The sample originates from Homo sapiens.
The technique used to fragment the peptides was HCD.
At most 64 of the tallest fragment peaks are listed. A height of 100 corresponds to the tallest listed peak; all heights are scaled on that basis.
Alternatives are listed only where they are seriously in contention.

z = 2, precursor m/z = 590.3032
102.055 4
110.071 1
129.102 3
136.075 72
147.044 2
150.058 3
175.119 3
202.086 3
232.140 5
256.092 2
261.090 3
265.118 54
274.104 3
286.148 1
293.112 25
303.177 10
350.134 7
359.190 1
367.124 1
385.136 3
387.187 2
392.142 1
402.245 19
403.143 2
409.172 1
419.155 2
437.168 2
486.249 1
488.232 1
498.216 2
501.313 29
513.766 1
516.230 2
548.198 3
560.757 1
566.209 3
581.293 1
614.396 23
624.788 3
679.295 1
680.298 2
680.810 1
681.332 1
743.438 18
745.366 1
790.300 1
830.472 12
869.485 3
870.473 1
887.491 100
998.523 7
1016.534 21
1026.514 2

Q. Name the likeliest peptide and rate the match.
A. YEGSEIVVAGR (confident, 99%)

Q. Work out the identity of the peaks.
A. 887.49 y9+, 136.08 immonium Y, 265.12 a2+, 501.31 y5+, 293.11 b2+, 614.40 y6+, 1016.53 y10+, 402.25 y4+, 743.44 y7+, 830.47 y8+, 303.18 y3+, 350.13 b3+, 998.52 y10-H2O+, 232.14 y2+, 102.06 immonium E, 548.20 b5-H2O+, 274.10 internal-EGS, 175.12 y1+, 566.21 b5+, 869.49 y9-H2O+, 419.16 b4-H2O+, 256.09 internal-EGS-H2O, 387.19 internal-GSEI, 403.14 internal-EGSE, 437.17 b4+, 409.17 a4+, 870.47 y9-NH3+, 286.15 y3-NH3+, 581.29 parent-H2O++, 679.30 b6+